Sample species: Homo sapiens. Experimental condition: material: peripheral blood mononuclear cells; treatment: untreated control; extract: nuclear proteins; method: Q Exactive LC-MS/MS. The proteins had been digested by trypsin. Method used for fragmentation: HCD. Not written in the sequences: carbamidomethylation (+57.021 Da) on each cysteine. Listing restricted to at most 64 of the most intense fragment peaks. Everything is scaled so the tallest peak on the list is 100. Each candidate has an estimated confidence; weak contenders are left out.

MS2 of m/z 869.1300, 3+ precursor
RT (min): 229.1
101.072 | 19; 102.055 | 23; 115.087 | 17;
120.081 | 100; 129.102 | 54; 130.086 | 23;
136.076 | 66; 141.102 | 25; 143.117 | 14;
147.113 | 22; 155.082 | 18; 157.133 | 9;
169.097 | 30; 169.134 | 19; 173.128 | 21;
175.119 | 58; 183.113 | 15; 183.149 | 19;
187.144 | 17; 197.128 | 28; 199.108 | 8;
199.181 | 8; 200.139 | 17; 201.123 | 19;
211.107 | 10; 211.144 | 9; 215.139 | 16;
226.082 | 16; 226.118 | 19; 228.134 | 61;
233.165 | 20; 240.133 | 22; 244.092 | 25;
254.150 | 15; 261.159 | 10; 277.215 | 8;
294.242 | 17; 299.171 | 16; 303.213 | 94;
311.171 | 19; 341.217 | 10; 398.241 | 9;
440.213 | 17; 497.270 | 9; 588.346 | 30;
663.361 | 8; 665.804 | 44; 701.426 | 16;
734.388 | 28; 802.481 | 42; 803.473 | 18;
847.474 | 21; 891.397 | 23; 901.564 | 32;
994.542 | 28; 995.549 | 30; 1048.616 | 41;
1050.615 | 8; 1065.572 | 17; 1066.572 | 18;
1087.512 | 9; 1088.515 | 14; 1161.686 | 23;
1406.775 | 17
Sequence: APASGICFSPVN[Deamidated]ELLFVTIGLDKR
Confidence: moderate, 70%
Next best: APASGICFSPVNELLFVTIGLDKR selected as M+1 - very low, 25%
Deamidation and a 13C precursor both add about 1 Da.
Source protein: Protein NEDD1 (NEDD1, Q8NHV4) | Residues: 207-230
What each peak is for the first candidate:
101.072 | 19 (none); 102.055 | 23 (imm E); 115.087 | 17 (none);
120.081 | 100 (imm F); 129.102 | 54 (none); 130.086 | 23 (none);
136.076 | 66 (none); 141.102 | 25 (a2); 143.117 | 14 (none);
147.113 | 22 (none); 155.082 | 18 (none); 157.133 | 9 (none);
169.097 | 30 (b2); 169.134 | 19 (none); 173.128 | 21 (none);
175.119 | 58 (y1); 183.113 | 15 (none); 183.149 | 19 (none);
187.144 | 17 (none); 197.128 | 28 (none); 199.108 | 8 (none);
199.181 | 8 (none); 200.139 | 17 (none); 201.123 | 19 (none);
211.107 | 10 (none); 211.144 | 9 (none); 215.139 | 16 (none);
226.082 | 16 (none); 226.118 | 19 (none); 228.134 | 61 (none);
233.165 | 20 (none); 240.133 | 22 (b3); 244.092 | 25 (none);
254.150 | 15 (none); 261.159 | 10 (none); 277.215 | 8 (none);
294.242 | 17 (none); 299.171 | 16 (none); 303.213 | 94 (y2);
311.171 | 19 (none); 341.217 | 10 (none); 398.241 | 9 (none);
440.213 | 17 (none); 497.270 | 9 (b6); 588.346 | 30 (y5);
663.361 | 8 (none); 665.804 | 44 (none); 701.426 | 16 (y6);
734.388 | 28 (none); 802.481 | 42 (y7); 803.473 | 18 (none);
847.474 | 21 (none); 891.397 | 23 (b9); 901.564 | 32 (y8);
994.542 | 28 (none); 995.549 | 30 (none); 1048.616 | 41 (y9);
1050.615 | 8 (none); 1065.572 | 17 (none); 1066.572 | 18 (none);
1087.512 | 9 (b11); 1088.515 | 14 (none); 1161.686 | 23 (y10);
1406.775 | 17 (none)